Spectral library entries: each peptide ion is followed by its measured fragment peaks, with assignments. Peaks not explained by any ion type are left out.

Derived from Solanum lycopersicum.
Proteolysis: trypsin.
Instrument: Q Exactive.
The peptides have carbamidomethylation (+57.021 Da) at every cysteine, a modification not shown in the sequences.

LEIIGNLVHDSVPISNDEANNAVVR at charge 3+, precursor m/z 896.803
175.119	26 <y1>
183.149	68 <PI-CO internal>
211.144	29 <PI internal>
215.140	33 <a2>
243.134	98 <b2>
274.188	22 <y2>
285.156	9 <IGN internal>
298.177	17 <PIS internal>
356.220	34 <b3>
527.248	10 <PISND internal>
672.380	26 <y6>
691.342	18 <y13-NH3 2+>
699.851	38 <y13 2+>
743.414	55 <y7>
872.458	52 <y8>
987.483	35 <y9>
1171.542	10 <y11-NH3>
1173.617	8 <b11-H2O>
1188.559	100 <y11>
1191.626	29 <b11>
1272.691	43 <b12-H2O>
1273.697	46 <b12-H2O M+1>
1290.704	54 <b12>
1301.641	10 <y12>
1302.650	10 <y12 M+1>
1381.671	10 <y13-NH3>
1398.702	74 <y13>
Probability: 0.99

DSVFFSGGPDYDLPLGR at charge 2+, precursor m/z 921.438
120.081	50 <F immonium>
175.119	13 <y1>
203.066	13 <b2>
232.141	13 <y2>
235.108	6 <FS internal>
247.144	6 <VF internal>
267.149	21 <FF-CO internal>
284.124	79 <b3-H2O>
295.145	12 <FF internal>
302.135	57 <b3>
382.177	6 <FFS internal>
425.250	10 <y4-NH3>
442.277	77 <y4>
449.202	15 <b4>
523.271	7 <y9 2+>
555.361	73 <y5>
670.389	17 <y6>
833.451	37 <y7>
1045.529	42 <y9>
1102.550	33 <y10>
1159.575	66 <y11>
1246.607	100 <y12>
1393.677	52 <y13>
1540.736	19 <y14>
Probability: 0.99